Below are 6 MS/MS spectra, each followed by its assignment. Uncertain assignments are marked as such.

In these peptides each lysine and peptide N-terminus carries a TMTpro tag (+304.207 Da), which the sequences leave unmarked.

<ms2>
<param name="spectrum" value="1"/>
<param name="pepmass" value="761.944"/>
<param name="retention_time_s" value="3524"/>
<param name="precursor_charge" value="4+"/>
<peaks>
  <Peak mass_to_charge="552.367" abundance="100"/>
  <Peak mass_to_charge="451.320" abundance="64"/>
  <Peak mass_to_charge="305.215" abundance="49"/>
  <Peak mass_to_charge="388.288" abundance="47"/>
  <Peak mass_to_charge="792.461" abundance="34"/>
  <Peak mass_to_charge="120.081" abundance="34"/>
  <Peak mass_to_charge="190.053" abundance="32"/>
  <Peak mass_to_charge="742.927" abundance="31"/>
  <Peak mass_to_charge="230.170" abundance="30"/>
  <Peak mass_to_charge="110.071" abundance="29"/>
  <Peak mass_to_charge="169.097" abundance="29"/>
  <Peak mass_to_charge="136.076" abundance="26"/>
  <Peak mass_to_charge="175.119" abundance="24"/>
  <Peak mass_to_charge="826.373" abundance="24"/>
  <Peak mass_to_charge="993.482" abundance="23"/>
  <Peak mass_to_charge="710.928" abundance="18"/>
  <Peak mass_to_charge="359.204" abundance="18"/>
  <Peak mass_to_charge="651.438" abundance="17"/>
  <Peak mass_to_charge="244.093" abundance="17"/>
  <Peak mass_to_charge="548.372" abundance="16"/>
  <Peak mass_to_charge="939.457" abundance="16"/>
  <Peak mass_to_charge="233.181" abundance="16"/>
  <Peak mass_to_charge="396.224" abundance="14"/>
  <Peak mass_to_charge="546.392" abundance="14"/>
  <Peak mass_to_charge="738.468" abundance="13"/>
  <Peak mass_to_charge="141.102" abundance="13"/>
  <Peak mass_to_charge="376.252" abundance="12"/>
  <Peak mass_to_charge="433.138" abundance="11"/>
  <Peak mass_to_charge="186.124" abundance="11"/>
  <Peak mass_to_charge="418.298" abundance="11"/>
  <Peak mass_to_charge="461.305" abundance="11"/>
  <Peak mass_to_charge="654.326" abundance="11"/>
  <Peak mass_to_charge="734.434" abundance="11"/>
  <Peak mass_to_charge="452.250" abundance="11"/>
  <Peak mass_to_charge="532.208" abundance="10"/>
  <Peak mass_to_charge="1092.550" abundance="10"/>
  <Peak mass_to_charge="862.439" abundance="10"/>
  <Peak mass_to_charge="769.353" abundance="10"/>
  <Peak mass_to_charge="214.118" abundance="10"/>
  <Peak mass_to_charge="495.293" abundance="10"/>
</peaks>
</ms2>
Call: M(+15.99)MAN(+0.98)GILKVPAINVNDSVTK
Confidence in the match: 0.95
Peak labels: internal-AN(+0.98)G = 244.093, intact tag = 305.215, internal-PAIN = 396.224, y1 = 451.320, b1 = 452.250, internal-PAINV = 495.293, y2 = 552.367, y3 = 651.438, b3 = 654.326, y4 = 738.468, b8++ = 742.927, b4 = 769.353, b9++ = 792.461, b5 = 826.373, b6 = 939.457

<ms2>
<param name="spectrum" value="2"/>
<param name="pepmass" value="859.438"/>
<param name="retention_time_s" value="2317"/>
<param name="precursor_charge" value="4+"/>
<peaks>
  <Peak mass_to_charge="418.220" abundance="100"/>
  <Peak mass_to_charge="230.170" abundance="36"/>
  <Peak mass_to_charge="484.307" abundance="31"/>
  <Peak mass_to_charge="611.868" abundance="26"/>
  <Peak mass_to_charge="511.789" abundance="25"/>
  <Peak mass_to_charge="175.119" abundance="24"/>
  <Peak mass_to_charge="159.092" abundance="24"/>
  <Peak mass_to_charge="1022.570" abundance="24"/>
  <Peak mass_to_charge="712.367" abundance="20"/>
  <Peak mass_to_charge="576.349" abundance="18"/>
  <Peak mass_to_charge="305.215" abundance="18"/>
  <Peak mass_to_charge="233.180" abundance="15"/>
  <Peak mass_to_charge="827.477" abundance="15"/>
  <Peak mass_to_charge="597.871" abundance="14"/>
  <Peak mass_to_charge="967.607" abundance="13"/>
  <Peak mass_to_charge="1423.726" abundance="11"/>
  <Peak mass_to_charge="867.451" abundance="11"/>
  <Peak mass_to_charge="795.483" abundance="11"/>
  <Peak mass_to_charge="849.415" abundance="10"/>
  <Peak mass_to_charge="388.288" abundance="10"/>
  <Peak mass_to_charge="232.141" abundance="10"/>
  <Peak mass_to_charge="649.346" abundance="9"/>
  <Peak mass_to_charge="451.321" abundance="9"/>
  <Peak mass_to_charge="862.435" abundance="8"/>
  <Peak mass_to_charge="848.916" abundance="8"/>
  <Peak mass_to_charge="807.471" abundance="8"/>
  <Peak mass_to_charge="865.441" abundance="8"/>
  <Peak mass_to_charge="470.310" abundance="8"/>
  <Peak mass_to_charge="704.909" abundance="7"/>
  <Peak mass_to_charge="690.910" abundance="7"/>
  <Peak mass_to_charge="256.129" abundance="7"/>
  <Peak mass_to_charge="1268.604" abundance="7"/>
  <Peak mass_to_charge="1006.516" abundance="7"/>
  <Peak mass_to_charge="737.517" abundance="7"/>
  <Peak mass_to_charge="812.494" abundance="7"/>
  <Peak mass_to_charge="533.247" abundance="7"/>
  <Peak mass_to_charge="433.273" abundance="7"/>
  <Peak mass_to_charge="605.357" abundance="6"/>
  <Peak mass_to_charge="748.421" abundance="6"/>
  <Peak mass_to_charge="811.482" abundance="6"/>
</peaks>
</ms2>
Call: KTEPSAWSQDTGDANTN(+0.98)GKDWGR
Confidence in the match: 0.98
Peak labels: imm(W) = 159.092, y1 = 175.119, y2 = 232.141, internal-PSA = 256.129, intact tag = 305.215, y3 = 418.220, b3++ = 484.307, y6++ = 511.789, y4 = 533.247, b5++ = 576.349, internal-N(+0.98)GK = 605.357, b6++ = 611.868, b7++ = 704.909, y10++ = 712.367, b1 = 737.517, b8++ = 748.421, y13++ = 848.916, y13++ M+1 = 849.415, b3 = 967.607, b13++ = 1006.516, y6 = 1022.570, y10 = 1423.726

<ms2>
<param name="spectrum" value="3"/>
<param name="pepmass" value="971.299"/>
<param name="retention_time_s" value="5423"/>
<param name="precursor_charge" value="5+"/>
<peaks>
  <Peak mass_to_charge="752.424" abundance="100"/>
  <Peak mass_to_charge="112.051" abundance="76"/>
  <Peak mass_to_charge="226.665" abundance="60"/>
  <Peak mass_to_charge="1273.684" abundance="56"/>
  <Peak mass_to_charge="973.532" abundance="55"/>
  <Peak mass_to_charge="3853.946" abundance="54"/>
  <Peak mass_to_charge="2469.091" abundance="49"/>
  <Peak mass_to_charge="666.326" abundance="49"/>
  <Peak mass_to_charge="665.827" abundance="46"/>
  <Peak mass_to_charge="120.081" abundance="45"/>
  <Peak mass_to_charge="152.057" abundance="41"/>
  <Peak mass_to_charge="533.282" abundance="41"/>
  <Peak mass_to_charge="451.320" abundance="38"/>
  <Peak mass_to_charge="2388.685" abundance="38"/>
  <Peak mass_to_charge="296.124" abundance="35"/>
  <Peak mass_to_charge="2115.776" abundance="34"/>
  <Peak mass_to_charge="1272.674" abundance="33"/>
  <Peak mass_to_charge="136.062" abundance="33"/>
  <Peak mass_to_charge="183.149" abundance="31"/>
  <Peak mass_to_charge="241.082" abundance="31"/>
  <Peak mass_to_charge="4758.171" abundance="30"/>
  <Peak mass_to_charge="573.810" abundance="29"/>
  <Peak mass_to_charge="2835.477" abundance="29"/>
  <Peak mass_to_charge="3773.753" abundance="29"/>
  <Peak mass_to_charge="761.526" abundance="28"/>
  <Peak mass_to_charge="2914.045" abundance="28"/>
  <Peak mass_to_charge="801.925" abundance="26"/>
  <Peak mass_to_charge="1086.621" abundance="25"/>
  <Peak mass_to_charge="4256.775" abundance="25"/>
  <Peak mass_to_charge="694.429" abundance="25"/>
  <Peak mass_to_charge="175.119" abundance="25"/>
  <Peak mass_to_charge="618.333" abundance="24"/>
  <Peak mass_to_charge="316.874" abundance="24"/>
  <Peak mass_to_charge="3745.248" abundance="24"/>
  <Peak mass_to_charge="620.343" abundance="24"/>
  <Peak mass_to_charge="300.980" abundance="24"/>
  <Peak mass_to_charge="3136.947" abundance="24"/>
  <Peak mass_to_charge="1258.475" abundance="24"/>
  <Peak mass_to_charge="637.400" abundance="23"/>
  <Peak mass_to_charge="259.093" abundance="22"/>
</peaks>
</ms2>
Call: IGYNPDTVAFVPISGWN(+0.98)GDNMLEPSANMPWFKGWK
Confidence in the match: 0.45
Other contenders: IGYNPDTVAFVPISGWNGDNMLEPSANMPWFKGWK via the M+1 peak 0.15
The 1 Da shift has two readings: isotope or deamidation.
Peak labels (first sequence): imm(F) = 120.081, y1 = 451.320, y2 = 637.400, b4 = 752.424, y16++ = 1272.674

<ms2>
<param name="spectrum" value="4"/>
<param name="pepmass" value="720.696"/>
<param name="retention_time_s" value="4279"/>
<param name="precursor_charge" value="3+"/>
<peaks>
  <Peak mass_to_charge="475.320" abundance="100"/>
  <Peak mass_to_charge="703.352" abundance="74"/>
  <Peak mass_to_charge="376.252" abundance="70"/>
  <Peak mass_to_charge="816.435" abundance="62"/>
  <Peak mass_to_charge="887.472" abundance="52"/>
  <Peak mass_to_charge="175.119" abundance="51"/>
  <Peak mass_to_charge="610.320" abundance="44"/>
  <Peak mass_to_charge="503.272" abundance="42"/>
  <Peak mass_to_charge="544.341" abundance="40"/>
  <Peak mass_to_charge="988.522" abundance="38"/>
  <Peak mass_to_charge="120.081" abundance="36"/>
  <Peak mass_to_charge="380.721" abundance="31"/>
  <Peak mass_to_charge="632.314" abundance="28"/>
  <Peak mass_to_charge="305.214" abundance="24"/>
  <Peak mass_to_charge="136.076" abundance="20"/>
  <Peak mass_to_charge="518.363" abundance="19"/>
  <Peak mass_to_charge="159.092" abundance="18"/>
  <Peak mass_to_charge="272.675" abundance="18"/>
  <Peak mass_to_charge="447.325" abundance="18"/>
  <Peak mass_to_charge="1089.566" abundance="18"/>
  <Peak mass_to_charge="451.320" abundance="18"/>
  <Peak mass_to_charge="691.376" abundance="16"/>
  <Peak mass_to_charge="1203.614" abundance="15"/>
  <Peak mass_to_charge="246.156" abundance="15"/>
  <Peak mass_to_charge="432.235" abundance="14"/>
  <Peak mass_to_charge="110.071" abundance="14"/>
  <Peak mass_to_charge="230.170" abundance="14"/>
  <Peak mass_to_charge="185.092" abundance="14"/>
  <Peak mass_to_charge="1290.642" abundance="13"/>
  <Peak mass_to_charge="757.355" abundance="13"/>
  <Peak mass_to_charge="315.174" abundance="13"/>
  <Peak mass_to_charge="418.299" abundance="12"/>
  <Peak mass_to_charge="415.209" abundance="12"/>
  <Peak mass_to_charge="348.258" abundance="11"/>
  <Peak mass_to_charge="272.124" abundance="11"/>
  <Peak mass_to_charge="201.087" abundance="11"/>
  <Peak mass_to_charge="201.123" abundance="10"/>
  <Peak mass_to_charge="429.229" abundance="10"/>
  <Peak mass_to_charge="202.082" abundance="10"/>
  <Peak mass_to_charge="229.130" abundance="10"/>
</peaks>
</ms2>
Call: AVC(+31.99)M(+15.99)LSNTTAIAEAWAR
Confidence in the match: 0.90
Peak labels: imm(W) = 159.092, y1 = 175.119, internal-AE = 201.087, internal-LS = 201.123, internal-SN = 202.082, y2-NH3 = 229.130, y2 = 246.156, internal-AEA = 272.124, intact tag = 305.214, a1 = 348.258, b1 = 376.252, y3-NH3 = 415.209, y3 = 432.235, a2 = 447.325, b2 = 475.320, y4 = 503.272, b3 = 610.320, y5 = 632.314, y6 = 703.352, b4 = 757.355, y7 = 816.435, y8 = 887.472, y9 = 988.522, y10 = 1089.566, y11 = 1203.614, y12 = 1290.642

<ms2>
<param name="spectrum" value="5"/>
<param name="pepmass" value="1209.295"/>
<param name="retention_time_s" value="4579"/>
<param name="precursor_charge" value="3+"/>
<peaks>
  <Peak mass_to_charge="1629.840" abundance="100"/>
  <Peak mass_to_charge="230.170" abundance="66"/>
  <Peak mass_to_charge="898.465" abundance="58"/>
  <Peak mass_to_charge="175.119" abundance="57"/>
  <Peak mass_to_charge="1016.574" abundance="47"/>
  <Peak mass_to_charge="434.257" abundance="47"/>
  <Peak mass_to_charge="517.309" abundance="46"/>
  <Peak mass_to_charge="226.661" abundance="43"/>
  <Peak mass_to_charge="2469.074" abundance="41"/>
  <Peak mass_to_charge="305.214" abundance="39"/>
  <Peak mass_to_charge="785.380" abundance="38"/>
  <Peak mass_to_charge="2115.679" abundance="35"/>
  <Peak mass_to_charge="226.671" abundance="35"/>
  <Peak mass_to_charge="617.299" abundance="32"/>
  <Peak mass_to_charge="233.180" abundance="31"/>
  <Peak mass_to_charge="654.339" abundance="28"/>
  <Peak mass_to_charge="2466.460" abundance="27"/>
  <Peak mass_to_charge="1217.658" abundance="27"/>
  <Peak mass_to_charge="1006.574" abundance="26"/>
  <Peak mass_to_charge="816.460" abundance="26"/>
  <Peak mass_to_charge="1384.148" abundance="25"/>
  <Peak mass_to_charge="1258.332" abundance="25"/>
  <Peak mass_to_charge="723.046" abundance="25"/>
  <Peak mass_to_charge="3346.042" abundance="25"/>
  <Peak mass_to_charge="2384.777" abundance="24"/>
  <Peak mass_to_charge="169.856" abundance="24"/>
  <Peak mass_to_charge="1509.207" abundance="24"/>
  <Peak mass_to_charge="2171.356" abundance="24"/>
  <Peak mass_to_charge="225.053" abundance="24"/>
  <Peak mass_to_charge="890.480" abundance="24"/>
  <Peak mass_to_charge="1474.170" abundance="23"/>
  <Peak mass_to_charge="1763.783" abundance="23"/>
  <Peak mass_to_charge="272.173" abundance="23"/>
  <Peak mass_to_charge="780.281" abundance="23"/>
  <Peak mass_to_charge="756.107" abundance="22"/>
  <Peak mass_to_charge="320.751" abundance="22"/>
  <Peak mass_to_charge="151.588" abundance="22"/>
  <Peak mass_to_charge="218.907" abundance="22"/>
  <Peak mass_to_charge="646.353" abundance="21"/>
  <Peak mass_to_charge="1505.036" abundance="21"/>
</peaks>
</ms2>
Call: EYGMIYLGKDTN(+0.98)GENIAESLVAEGLATR via the M+2 peak
Confidence in the match: 0.85
Peak labels: y1 = 175.119, intact tag = 305.214, b1 = 434.257, y5 = 517.309, y6 = 646.353, b3 = 654.339, b4 = 785.380, y8 = 816.460, b5 = 898.465, y10 = 1016.574, y16 = 1629.840

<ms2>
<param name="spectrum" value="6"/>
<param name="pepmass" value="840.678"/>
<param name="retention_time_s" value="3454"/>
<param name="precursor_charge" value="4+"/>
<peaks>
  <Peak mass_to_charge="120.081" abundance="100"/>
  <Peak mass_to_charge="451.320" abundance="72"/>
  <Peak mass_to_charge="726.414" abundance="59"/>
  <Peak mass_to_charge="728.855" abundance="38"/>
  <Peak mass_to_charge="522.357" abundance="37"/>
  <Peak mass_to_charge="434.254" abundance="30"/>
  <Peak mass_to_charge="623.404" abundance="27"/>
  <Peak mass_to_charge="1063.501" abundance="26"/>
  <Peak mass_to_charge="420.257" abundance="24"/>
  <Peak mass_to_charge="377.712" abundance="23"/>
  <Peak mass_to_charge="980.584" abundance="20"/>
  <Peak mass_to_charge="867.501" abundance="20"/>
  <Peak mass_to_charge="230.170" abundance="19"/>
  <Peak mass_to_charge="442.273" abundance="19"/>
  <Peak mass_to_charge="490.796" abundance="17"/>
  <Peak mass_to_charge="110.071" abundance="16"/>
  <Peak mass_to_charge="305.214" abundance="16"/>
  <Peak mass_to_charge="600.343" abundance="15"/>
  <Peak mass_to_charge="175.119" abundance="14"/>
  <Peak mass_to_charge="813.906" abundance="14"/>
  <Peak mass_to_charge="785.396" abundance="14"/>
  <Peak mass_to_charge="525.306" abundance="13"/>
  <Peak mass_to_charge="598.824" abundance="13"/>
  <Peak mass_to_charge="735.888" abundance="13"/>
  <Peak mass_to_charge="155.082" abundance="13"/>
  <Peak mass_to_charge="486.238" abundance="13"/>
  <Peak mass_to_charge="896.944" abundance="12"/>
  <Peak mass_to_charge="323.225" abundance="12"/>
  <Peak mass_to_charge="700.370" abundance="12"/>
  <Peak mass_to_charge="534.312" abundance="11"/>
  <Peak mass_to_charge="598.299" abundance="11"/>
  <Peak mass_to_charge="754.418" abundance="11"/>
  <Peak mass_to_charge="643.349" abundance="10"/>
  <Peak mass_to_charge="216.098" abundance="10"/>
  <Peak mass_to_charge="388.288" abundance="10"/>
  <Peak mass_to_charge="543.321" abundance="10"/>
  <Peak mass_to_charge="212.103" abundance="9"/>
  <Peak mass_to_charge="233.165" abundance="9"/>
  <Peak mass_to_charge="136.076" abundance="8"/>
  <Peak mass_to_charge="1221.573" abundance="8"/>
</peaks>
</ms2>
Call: HTGPGILSM(+15.99)ANAGPNTN(+0.98)GSQFFICTAK
Confidence in the match: 0.65
Other contenders: HTGPGILSM(+15.99)ANAGPN(+0.98)TNGSQFFICTAK 0.15; HTGPGILSM(+15.99)ANAGPNTNGSQFFICTAK via the M+1 peak 0.05
The 1 Da shift has two readings: isotope or deamidation.
Peak labels (first sequence): imm(H) = 110.071, imm(F) = 120.081, internal-GP = 155.082, internal-PN = 212.103, internal-NT = 216.098, intact tag = 305.214, b5++ = 377.712, y5++ = 420.257, b6++ = 434.254, b1 = 442.273, y1 = 451.320, b7++ = 490.796, y2 = 522.357, b2-H2O = 525.306, b8++ = 534.312, b2 = 543.321, b9-H2O++ = 598.824, b3 = 600.343, y3 = 623.404, b10++ = 643.349, b11++ = 700.370, y4 = 726.414, b12++ = 735.888, b5 = 754.418, b6 = 867.501, b7 = 980.584

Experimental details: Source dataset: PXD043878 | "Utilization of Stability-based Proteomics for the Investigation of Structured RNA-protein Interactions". The sample under study is from Homo sapiens. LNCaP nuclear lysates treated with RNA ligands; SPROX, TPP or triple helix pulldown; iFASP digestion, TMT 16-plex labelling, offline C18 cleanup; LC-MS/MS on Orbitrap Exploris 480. Conditions of this sample: strain: LNCaP; material: nuclear lysate. The protease here was trypsin. MS instrument: Orbitrap Exploris 480 | fragmentation: HCD.